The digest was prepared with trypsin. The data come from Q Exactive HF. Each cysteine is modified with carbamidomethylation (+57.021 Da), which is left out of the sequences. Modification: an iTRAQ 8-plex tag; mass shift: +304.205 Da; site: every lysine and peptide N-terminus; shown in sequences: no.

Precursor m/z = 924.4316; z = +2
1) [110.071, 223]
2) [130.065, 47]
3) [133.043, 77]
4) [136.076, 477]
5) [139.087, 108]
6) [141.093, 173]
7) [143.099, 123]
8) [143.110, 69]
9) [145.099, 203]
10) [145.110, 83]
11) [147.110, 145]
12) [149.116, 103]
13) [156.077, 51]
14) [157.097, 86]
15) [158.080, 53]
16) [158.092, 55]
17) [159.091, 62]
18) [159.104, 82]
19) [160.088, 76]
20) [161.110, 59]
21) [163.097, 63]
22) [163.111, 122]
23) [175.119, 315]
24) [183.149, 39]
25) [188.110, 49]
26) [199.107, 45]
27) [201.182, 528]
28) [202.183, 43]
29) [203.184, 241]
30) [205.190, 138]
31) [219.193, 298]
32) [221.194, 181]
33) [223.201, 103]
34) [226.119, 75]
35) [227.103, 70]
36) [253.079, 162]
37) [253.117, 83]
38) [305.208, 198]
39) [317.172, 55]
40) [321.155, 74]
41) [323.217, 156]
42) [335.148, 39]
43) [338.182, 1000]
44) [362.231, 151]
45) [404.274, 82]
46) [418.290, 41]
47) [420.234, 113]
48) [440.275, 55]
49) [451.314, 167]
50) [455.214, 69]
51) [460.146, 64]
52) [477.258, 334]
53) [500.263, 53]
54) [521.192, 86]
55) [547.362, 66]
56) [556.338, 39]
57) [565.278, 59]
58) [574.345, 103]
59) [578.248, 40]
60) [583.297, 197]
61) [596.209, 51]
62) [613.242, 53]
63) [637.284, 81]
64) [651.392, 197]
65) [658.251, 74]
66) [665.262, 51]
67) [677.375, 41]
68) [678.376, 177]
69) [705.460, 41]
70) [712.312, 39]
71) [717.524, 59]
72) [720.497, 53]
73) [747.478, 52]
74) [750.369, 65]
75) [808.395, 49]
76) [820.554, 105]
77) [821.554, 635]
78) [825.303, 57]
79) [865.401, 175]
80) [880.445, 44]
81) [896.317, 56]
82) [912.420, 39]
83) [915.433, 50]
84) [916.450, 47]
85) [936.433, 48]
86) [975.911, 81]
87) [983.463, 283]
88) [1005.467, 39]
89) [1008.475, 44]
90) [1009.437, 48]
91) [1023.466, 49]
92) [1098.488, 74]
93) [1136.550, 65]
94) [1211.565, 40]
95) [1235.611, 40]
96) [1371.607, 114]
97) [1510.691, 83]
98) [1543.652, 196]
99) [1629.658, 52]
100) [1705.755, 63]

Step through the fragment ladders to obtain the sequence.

At charge 2+, a precursor m/z of 924.4316 gives a neutral mass of 1846.849 Da.

Starting from water plus a proton (19.018), the y series reads from the C-terminus:
y1 175.119: +156.101 = R
y2 338.182: +163.063 = Y
y4 613.242: +275.060 = a gap that fits C(+57.02) + D (order open)
y5 712.312: +99.070 = V
y7 912.420: +200.108 = a gap that fits L/I + S, or T + V (order open)
y8 983.463: +71.043 = A
y9 1098.488: +115.025 = D
y10 1211.565: +113.077 = L/I
y11 1371.607: +160.042 = C(+57.02)
The last y ion falls 476.25 short of MH+, which corresponds to a gap that fits D + G, after taking off the terminal +304.21 (order open)

b ladder (N-terminus first), start = proton (1.007):
b1 362.231: +361.224 = G with the terminal +304.21
b2 477.258: +115.027 = D
b3 637.284: +160.026 = C(+57.02)
b4 750.369: +113.085 = L/I
b5 865.401: +115.032 = D
b6 936.433: +71.032 = A
b7 1023.466: +87.033 = S
b8 1136.550: +113.084 = L/I
b9 1235.611: +99.061 = V

Putting the steps together: GDCLDASLV<275.060>YR. This is not a full sequence. Each L may be isoleucine.

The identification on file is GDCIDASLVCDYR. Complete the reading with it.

275.060 = C(cam)D (calculated 275.058)
The peptide's calculated mass is 1846.850 Da.

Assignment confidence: very high
Fragment annotation: 133.043 C(cam) immonium; 136.076 Y immonium; 158.092 y1-NH3; 175.119 y1; 321.155 y2-NH3; 338.182 y2; 362.231 b1; 477.258 b2; 596.209 y4-NH3; 613.242 y4; 637.284 b3; 712.312 y5; 750.369 b4; 865.401 b5; 912.420 y7; 915.433 precursor-H2O 2+; 936.433 b6; 983.463 y8; 1005.467 b7-H2O; 1023.466 b7; 1098.488 y9; 1136.550 b8; 1211.565 y10; 1235.611 b9; 1371.607 y11; 1510.691 b11